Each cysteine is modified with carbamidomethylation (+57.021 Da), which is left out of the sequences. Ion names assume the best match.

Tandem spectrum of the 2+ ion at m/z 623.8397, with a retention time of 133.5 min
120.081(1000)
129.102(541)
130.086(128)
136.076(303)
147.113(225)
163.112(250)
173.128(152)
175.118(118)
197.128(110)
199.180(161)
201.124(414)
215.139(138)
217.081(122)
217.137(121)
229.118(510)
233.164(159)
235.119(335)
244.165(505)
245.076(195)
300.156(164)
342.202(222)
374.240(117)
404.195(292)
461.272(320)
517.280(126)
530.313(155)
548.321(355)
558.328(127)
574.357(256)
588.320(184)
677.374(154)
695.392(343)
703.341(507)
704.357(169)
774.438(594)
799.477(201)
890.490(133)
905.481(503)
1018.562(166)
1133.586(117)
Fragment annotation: y1 +K = 147.113, y3 +NL = 374.240, y4 +S = 461.272, y5 +I = 574.357, y7 +AE = 774.438, y8 +M = 905.481, y9 +L = 1018.562, y10 +D = 1133.586, b2 +LD = 229.118, b3 +L = 342.202, y1-H2O = 129.102, y1-NH3 = 130.086, a2 = 201.124
Best hit: LDLMAEISNLK - 99%
Modifications: none
Calculated monoisotopic mass: 1245.6639 Da
Error: +0.8 ppm
Share of listed intensity explained: 38%
Backbone bonds with an ion: 8 of 10
Stretches of unproven order: A5-E6, N9-L10

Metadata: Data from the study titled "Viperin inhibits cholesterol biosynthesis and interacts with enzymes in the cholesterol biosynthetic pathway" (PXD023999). Sample source (organism): Homo sapiens. Conditions of this sample: strain: HEK293T; material: cells; genotype: 3x-FLAG-viperin overexpression; treatment: anti-FLAG pull-down; extract: anti-FLAG immunoprecipitation. Protease for the digest: trypsin. MS/MS on Orbitrap Fusion, fragmentation by HCD.